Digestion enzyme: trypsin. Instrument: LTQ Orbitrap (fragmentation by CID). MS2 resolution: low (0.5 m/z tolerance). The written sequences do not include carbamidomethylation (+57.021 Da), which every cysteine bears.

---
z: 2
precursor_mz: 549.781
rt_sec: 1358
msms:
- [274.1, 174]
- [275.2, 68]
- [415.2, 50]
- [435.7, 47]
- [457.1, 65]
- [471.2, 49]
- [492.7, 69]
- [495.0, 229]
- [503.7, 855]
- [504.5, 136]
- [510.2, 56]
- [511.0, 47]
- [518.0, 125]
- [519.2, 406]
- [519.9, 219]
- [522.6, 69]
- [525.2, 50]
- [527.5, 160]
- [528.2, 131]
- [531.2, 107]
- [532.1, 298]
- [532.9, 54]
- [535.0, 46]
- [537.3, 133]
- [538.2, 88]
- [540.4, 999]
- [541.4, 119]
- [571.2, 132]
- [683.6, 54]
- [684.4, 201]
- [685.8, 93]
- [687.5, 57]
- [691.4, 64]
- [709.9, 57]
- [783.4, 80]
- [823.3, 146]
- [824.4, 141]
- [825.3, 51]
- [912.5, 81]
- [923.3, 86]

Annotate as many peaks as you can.
571.2 y4, 684.4 y5 +L, 783.4 y6 +V, 912.5 y7 +E, 415.2 b4, 528.2 b5 +L, 510.2 b5-H2O, 540.4 precursor-H2O^2

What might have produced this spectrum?
* VSEVLNYM[Oxidation]K	99%

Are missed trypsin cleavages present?
None were missed.

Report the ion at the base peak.
At m/z 540.4 the ion is precursor-H2O^2, which denotes the whole peptide after loss of water.